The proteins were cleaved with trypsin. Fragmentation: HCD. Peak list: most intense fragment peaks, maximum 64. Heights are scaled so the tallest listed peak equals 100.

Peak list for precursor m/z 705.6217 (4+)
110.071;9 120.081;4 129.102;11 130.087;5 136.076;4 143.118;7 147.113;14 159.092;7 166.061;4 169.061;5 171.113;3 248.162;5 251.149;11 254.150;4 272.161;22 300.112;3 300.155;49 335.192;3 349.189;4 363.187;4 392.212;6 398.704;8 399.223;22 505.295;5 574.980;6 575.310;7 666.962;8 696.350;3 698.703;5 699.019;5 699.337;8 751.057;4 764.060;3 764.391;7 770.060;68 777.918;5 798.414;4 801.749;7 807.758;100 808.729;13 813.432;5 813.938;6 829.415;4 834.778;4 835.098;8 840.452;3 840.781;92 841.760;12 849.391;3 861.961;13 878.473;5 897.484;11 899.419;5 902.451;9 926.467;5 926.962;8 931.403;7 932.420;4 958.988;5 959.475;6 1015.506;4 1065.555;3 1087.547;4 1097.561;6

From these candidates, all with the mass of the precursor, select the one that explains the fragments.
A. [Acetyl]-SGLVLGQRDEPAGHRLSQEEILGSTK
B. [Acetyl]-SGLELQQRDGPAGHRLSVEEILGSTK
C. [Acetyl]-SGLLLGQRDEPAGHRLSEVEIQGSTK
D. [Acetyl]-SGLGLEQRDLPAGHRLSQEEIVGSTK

Selected: A, [Acetyl]-SGLVLGQRDEPAGHRLSQEEILGSTK. The number of matched b and y ions is 19 for A, 10 for B, 8 for C and 9 for D.

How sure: very strong, 99%
What each peak is: 110.071 is imm H, 129.102 is y1-H2O, 130.087 is y1-NH3, 143.118 is internal GL-CO, 147.113 is y1, 159.092 is y3-H2O^2, 169.061 is b2-H2O, 171.113 is internal GL, 248.162 is y2, 272.161 is a3, 300.155 is b3, 335.192 is y3, 392.212 is y4, 399.223 is b4, 505.295 is y5, 574.980 is y16^3, 575.310 is y16^3 iso1, 751.057 is y20^3, 770.060 is y21^3, 777.918 is y14^2, 807.758 is y22^3, 813.432 is y15^2, 813.938 is y15^2 iso1, 840.781 is y23^3, 861.961 is y16^2, 878.473 is y24^3, 897.484 is y25^3, 926.467 is y17^2, 926.962 is y17^2 iso1, 1097.561 is b10